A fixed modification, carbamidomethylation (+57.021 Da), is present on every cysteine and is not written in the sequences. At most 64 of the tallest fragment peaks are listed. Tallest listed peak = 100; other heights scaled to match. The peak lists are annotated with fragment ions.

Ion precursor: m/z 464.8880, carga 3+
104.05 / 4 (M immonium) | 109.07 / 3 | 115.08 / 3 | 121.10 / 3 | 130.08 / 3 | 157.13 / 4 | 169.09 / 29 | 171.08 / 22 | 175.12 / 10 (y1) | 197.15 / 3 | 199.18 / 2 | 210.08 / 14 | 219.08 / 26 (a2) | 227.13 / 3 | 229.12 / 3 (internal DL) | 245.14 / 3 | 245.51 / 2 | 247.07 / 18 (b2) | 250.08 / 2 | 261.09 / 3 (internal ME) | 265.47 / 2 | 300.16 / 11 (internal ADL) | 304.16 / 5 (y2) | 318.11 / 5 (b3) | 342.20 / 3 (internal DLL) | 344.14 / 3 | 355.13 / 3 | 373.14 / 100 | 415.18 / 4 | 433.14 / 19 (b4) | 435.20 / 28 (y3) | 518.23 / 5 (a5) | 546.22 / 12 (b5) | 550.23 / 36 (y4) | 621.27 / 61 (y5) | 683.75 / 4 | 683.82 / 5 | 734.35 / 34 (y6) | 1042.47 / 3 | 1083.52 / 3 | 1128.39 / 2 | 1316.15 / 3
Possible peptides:
1. DMADLLLADMER (prob. 99%)
PTMs: none | Formula: C57H97N15O21S2 | Monoisotopic mass: 1391.6425 Da | Matched intensity: 55% | Cleavages seen: 10 of 11 | Organism: Synechocystis sp. | Observed mass: 1391.642 Da

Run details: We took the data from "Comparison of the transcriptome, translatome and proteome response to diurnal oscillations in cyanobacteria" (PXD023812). The material is from Synechocystis sp. PCC 6803 substr. GT-I. The sample was digested using trypsin. The measurements used Q Exactive HF as the mass spectrometer and HCD for fragmentation.